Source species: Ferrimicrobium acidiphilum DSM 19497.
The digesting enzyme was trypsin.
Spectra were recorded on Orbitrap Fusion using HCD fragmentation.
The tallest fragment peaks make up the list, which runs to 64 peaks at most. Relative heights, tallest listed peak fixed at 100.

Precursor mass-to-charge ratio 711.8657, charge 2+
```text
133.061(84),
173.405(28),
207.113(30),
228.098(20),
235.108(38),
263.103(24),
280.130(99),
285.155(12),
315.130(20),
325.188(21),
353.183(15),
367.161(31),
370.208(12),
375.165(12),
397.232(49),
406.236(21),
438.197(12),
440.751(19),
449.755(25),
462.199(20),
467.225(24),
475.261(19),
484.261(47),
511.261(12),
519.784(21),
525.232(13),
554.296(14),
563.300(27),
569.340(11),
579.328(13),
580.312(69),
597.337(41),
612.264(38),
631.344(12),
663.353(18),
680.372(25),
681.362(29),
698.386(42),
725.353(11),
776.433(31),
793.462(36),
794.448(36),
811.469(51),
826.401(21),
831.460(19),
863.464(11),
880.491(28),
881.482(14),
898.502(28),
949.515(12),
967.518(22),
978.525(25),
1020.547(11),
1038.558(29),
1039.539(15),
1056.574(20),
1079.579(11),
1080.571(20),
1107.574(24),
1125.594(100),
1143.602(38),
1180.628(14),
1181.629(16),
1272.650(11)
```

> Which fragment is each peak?
m/z 133.061: y_1
m/z 207.113: internal SF-CO
m/z 235.108: internal SF
m/z 263.103: y_2-NH3
m/z 280.130: y_2
m/z 285.155: internal GIN
m/z 353.183: b_4-NH3
m/z 367.161: y_3
m/z 370.208: b_4
m/z 438.197: y_4
m/z 467.225: b_5-NH3
m/z 525.232: y_5
m/z 569.340: a_6
m/z 579.328: b_6-H2O
m/z 580.312: b_6-NH3
m/z 597.337: b_6
m/z 612.264: y_6
m/z 680.372: b_7-H2O
m/z 681.362: b_7-NH3
m/z 698.386: b_7
m/z 725.353: y_7
m/z 793.462: b_8-H2O
m/z 794.448: b_8-NH3
m/z 811.469: b_8
m/z 826.401: y_8
m/z 880.491: b_9-H2O
m/z 881.482: b_9-NH3
m/z 898.502: b_9
m/z 967.518: b_10-H2O
m/z 1038.558: b_11-H2O
m/z 1039.539: b_11-NH3
m/z 1056.574: b_11
m/z 1125.594: b_12-H2O
m/z 1143.602: b_12
m/z 1272.650: b_13-H2O

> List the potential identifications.
1. QAGINITLSSASFN (0.99)

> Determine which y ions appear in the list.
y1, y2, y3, y4, y5, y6, y7 and y8.

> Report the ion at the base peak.
The ion b_12-H2O gives the peak at m/z 1125.594; it corresponds to the first 12 residues (QAGINITLSSAS), charge 1+ after loss of water.